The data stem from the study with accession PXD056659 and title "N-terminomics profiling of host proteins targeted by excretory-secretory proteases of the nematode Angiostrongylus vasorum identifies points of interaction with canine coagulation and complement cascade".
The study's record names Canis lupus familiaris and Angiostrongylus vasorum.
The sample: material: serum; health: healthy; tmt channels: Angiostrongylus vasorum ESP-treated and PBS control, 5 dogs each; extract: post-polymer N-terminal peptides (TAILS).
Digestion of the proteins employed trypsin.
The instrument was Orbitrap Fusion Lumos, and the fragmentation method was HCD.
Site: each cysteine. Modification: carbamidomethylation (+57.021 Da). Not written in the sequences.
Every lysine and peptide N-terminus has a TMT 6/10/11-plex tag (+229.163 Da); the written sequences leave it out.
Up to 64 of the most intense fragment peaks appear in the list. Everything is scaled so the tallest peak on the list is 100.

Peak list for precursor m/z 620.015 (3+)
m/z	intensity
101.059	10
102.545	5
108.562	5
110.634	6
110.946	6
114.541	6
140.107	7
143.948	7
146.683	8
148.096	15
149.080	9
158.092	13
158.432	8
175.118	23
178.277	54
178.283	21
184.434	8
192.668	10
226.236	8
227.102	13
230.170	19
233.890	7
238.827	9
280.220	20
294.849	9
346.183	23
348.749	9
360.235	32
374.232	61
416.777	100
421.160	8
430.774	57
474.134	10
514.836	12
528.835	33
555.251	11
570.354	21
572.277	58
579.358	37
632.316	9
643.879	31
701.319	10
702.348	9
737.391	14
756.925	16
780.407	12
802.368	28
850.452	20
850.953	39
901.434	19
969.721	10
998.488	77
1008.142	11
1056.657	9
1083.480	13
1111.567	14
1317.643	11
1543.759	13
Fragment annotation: y1+ +R = 175.118; y3+ +NG = 346.183; y5+ +PE = 572.277; y6+ +E = 701.319; y7+ +T = 802.368; y8+ +V = 901.434; y9+ +P = 998.488; y10+ +L = 1111.567; b2++ +KC = 374.232; b3++ +L = 430.774; b5+ +PV = 1056.657; b5++ = 528.835; b6++ +T = 579.358; b7++ +E = 643.879; b9++ +PE = 756.925; y1-NH3+ = 158.092; y5-NH3+ = 555.251; b6-H2O++ = 570.354; internal EP = 227.102; tag ion = 230.170
Candidate: KCLPVTEPENGR, secure
Formula: C74[13C]8H138N20[15N]2O24S
Theoretical neutral mass: 1857.0184 Da
Explained intensity: 50%
Backbone bonds with an ion: 8 of 11
From protein: Complement factor H (CFH, A0A8C0S2A6)
Location: 145-156
Precursor neutral mass: 1857.023 Da
Specificity: one end was not made by the enzyme
Stretches of unproven order: K1-C2, P8-E9, N10-G11